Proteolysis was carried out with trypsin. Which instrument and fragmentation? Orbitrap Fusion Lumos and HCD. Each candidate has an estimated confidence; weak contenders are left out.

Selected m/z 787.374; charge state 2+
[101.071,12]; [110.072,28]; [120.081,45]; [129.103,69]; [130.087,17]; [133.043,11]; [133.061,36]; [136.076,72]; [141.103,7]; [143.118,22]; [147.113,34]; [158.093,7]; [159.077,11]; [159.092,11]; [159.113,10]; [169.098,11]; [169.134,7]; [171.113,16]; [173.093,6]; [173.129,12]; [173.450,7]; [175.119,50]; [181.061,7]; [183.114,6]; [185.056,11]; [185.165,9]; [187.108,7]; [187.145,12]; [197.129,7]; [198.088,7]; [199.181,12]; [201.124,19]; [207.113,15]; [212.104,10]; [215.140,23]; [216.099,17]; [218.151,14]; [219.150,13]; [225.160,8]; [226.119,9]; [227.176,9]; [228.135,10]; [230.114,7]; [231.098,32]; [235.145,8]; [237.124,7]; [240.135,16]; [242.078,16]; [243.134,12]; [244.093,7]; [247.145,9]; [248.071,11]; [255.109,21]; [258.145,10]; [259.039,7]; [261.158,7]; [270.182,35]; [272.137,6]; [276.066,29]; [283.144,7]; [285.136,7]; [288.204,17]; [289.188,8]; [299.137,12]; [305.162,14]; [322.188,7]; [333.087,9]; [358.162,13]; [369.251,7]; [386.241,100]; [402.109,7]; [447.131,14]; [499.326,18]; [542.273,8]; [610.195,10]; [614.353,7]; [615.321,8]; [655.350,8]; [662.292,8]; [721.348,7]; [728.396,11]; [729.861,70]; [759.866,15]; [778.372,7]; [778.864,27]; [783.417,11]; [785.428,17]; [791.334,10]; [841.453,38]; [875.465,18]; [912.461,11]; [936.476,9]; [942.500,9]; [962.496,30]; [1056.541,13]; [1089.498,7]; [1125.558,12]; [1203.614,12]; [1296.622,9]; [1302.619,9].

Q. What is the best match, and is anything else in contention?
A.
1) DRFNEEQLGYFR	firm

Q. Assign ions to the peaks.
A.
y1: 175.12
y2: 322.19
y4: 542.27
y6: 783.42
y7: 912.46
y10: 1302.62
y11^2: 729.86
b2: 272.14
b5: 662.29
b6: 791.33
b9: 1089.50
y1-17: 158.09
y2-17: 305.16
y11-17^2: 721.35
b2-17: 255.11
precursor-18^2: 778.37
precursor-17^2: 778.86
imm Q: 101.07
imm F: 120.08
imm Y: 136.08
Probably mixed in: DC[Carbamidomethyl]GNYSFNDLPAAK [z=2] - y1 147.11, y2 218.15, b2 276.07, y3 289.19, b3 333.09, y4 386.24, b4 447.13, y5 499.33, b5 610.20, y6 614.35, y7 728.40, y8 875.47, y9 962.50, y10 1125.56, y12 1296.62